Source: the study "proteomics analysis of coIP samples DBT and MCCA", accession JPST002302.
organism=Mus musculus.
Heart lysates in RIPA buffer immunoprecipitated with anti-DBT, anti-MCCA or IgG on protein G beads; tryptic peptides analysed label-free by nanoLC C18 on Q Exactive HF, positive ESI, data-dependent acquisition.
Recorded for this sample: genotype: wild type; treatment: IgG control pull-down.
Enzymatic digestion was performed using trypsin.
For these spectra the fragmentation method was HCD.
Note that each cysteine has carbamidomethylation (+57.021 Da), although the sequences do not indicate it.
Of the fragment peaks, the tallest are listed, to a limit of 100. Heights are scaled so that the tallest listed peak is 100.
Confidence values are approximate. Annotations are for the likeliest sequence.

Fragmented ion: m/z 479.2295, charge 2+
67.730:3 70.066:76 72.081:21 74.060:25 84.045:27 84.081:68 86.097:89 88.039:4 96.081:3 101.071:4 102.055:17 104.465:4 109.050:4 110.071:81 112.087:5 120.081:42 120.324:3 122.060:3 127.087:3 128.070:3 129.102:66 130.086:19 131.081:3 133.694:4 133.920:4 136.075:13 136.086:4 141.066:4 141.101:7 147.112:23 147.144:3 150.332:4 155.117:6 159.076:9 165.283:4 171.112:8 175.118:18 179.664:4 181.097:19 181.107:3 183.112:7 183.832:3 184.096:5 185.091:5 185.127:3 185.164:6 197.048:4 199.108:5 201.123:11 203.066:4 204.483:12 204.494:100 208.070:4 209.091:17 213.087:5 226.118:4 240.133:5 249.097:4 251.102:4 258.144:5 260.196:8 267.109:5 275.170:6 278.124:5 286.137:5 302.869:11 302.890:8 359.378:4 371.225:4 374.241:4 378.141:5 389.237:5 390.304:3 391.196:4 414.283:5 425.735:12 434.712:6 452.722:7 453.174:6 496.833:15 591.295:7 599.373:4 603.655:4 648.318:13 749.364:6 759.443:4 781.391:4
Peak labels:
147.112 y1+ +K
260.196 y2+ +L
389.237 y3+ +E
591.295 y5+ +SD
648.318 y6+ +G
749.364 y7+ +T
209.091 b2+ +(pyro)-QP
129.102 y1-H2O+
130.086 y1-NH3+
371.225 y3-H2O+
84.045 a1+
181.097 a2+
70.066 immonium P
74.060 immonium T
84.081 immonium K-NH3
86.097 immonium L/I
88.039 immonium D
101.071 immonium Q
102.055 immonium E
Rank 1: (pyro)-QPTGSDELK 0.99
PTMs: cyclisation to pyroglutamate on the N-terminus
Chemical formula: C40H64N10O17
Calculated monoisotopic mass: 956.4451 Da
Precursor error: -0.7 ppm
Intensity explained: 45%
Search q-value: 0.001
Protein: Trinucleotide repeat-containing gene 6B protein (Tnrc6b, Q8BKI2)
Measured neutral mass: 956.444 Da